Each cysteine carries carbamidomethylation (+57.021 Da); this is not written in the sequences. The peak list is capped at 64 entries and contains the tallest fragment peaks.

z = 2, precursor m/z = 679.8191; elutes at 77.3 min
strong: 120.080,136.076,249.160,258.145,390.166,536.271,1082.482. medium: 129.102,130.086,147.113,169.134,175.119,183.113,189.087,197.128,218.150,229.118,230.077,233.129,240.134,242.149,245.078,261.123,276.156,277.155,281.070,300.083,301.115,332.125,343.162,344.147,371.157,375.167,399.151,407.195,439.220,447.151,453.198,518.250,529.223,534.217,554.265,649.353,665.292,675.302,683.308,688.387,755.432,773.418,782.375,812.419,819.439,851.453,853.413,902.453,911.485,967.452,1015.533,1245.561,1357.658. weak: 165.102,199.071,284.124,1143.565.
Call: LYDNAVEFMEK (99%)
Molecular formula: C61H91N13O20S
Error: +0.9 ppm
Backbone bonds with an ion: 9 of 10
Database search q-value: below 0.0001
Protein: Dynein heavy chain linker domain-containing protein (g.36593, A0A1B6EJZ7)
Residues: 723-733
Observed mass: 1357.624 Da
Stretches of unproven order: L1-Y2
Fragment assignments:
- 147.113: y1
- 276.156: y2
- 407.195: y3
- 554.265: y4
- 683.308: y5
- 782.375: y6
- 853.413: y7
- 967.452: y8
- 1082.482: y9
- 277.155: b2
- 129.102: y1-H2O
- 130.086: y1-NH3
- 258.145: y2-H2O
- 390.166: y3-NH3
- 665.292: y5-H2O
- 249.160: a2
- 229.118: int. VE
- 230.077: int. DN
- 301.115: int. DNA
- 120.080: imm F
- 136.076: imm Y

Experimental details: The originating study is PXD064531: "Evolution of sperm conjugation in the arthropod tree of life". Recorded for this sample: organism: Cuerna striata; material: spermatostyles (pooled from several males); extract: SDS-PAGE gel slice, in-gel tryptic digest; fraction: gel slice 2. The peptides result from digestion with trypsin. Measurements were performed with Orbitrap Fusion Lumos as the instrument.